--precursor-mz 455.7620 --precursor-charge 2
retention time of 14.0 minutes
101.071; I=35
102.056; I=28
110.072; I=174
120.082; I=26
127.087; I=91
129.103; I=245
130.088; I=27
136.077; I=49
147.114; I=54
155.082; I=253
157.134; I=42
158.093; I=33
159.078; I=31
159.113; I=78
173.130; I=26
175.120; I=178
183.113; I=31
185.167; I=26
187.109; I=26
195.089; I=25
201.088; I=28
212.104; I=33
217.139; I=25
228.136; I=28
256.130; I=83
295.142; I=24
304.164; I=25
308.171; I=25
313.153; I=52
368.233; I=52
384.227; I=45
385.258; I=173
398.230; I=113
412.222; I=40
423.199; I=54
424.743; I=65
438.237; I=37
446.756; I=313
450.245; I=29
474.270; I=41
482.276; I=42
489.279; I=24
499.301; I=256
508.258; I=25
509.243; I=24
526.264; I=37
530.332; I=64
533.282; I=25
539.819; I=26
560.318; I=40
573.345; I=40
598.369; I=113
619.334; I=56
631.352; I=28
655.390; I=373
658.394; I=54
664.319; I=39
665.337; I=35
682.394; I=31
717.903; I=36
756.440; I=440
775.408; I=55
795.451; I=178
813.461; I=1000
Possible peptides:
- PGTGVNPLR | almost certain, 99%
Modified residues: none; Chemical formula: C39H67N13O12; Theoretical neutral mass: 909.5032 Da; Mass error: +6.8 ppm; Bonds covered: 7 of 8; Observed mass: 909.509 Da; Residues the ladder does not order: P7-L8
Labelled peaks: 175.120 y1 | 385.258 y3 | 499.301 y4 | 598.369 y5 | 655.390 y6 | 756.440 y7 | 813.461 y8 | 155.082 b2 | 256.130 b3 | 313.153 b4 | 412.222 b5 | 526.264 b6 | 158.093 y1-NH3 | 368.233 y3-NH3 | 482.276 y4-NH3 | 795.451 y8-H2O | 398.230 y8-H2O^2 | 295.142 b4-H2O | 508.258 b6-H2O | 509.243 b6-NH3 | 127.087 a2 | 228.136 a3 | 384.227 a5 | 446.756 precursor-H2O^2 | 159.078 internal-GT | 212.104 internal-NP

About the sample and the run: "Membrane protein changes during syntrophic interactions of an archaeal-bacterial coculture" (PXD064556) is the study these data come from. Species in the dataset: Nitratidesulfovibrio vulgaris str. Hildenborough and Methanococcus maripaludis S2. Conditions of this sample: material: whole cells; medium: CCMA medium, anaerobic, 37 °C; time: stationary phase. The proteins had been digested by trypsin. Which instrument and fragmentation? Orbitrap Exploris 480 and HCD.